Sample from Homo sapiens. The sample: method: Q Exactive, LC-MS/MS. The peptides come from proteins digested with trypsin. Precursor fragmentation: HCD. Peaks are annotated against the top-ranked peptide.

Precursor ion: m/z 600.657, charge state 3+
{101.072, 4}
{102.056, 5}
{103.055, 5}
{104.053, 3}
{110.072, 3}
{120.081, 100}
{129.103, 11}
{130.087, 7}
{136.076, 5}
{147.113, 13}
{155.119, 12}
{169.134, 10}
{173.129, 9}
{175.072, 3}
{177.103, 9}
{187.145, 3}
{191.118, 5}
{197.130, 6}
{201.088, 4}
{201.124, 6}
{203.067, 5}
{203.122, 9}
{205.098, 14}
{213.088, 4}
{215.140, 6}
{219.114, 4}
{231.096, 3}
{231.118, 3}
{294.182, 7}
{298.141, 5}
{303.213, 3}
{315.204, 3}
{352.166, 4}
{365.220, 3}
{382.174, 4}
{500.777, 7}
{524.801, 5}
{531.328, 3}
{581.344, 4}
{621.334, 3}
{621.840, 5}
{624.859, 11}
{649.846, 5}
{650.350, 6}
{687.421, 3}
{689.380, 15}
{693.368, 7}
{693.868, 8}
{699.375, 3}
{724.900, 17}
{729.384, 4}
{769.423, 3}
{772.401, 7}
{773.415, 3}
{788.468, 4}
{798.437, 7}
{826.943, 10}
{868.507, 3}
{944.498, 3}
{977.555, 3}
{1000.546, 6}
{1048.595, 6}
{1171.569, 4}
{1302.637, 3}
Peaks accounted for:
- 147.113: y1 +K
- 294.182: y2 +F
- 365.220: y3 +A
- 977.555: y8
- 1048.595: y9 +A
- 524.801: y9 2+
- 581.344: y10 2+ +I
- 624.859: y11 2+ +S
- 689.380: y12 2+ +E
- 724.900: y13 2+ +A
- 798.437: y14 2+ +F
- 826.943: y15 2+ +G
- 205.098: b2 +FG
- 352.166: b3 +F
- 129.103: y1-H2O
- 130.087: y1-NH3
- 177.103: a2
- 173.129: int. SI-CO
- 187.145: int. IT-CO
- 191.118: int. FA-CO
- 197.130: int. IT-H2O
- 201.088: int. AE
- 201.124: int. SI
- 215.140: int. IT
- 219.114: int. FA
- 101.072: immonium Q
- 102.056: immonium E
- 120.081: immonium F
Top hit: FGFAESIANQRITAFK (confidence 99%)
Chemical formula: C83H126N22O23 | Monoisotopic mass: 1798.9366 Da | Intensity explained: 64% | Source protein: Exosome complex component RRP45 (EXOSC9, Q06265) | Residues whose order the peaks leave open: N9-T13